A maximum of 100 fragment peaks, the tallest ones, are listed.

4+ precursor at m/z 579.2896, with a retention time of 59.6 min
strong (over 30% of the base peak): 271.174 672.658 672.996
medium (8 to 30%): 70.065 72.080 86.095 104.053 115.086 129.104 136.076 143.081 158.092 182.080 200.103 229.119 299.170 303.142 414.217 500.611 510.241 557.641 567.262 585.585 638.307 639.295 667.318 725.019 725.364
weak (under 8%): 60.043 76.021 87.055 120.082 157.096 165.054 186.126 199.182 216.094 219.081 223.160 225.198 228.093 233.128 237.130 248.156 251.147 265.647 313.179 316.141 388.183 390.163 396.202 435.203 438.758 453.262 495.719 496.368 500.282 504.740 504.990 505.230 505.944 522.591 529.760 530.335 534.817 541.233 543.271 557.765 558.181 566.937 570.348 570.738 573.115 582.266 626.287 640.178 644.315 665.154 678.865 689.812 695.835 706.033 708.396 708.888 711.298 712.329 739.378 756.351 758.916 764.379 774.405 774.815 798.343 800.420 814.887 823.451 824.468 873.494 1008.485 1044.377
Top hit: AAGVPYEVHIYPGNAHAFMNR, very strong
Mods: none
Mass error: +7.8 ppm
Cleavages seen: 10 of 20
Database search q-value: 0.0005
Protein match: Dienelactone hydrolase domain-containing protein (L484_011927, W9QI13)
Identified fragments: 672.996 -> y17^3 M+1; 672.658 -> y17^3; 271.174 -> a4; 200.103 -> b3; 72.080 -> immonium V; 86.095 -> immonium L/I; 143.081 -> b2; 115.086 -> a2; 299.170 -> b4; 104.053 -> immonium M; 70.065 -> immonium P; 638.307 -> y5; 567.262 -> y4; 136.076 -> immonium Y; 158.092 -> y1-NH3; 639.295 -> y11^2; 87.055 -> immonium N; 120.082 -> immonium F; 388.183 -> y6^2; 1008.485 -> y17^2; 764.379 -> y13^2; 557.765 -> y10^2; 739.378 -> internal PYEVHI; 390.163 -> internal PYE; 695.835 -> y12^2

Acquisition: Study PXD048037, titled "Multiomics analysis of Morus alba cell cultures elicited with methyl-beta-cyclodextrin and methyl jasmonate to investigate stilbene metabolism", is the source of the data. Sample source (organism): Morus alba. Digestion was done with trypsin. Recorded with CID fragmentation (instrument: 6550 iFunnel Q-TOF LC/MS).